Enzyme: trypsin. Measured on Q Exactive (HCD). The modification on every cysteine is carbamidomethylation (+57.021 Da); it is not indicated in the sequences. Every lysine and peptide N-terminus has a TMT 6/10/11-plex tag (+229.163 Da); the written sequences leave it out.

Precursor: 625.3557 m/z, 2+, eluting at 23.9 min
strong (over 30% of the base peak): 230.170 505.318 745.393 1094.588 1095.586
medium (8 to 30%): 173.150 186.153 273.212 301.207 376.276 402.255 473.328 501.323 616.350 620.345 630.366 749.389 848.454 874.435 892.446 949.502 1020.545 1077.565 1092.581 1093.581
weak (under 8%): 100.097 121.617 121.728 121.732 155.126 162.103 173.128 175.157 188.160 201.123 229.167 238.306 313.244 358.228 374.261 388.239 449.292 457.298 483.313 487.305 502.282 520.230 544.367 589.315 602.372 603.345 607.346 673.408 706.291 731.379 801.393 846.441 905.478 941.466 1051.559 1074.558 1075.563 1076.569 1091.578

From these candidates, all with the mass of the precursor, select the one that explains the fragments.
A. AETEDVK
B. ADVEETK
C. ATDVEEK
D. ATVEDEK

D
The number of matched b and y ions is 4 for A, 4 for B, 9 for C and 12 for D.

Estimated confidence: 0.99
Identified fragments: 173.128 = TV-CO internal, 201.123 = TV internal, 230.170 = cleaved tag, 273.212 = a1, 301.207 = b1, 374.261 = a2, 376.276 = y1, 402.255 = b2, 473.328 = a3, 483.313 = b3-H2O, 487.305 = y2-H2O, 501.323 = b3, 505.318 = y2, 602.372 = a4, 616.350 = prec-H2O^2, 620.345 = y3, 630.366 = b4, 731.379 = y4-H2O, 745.393 = b5, 749.389 = y4, 846.441 = a6, 848.454 = y5, 874.435 = b6, 949.502 = y6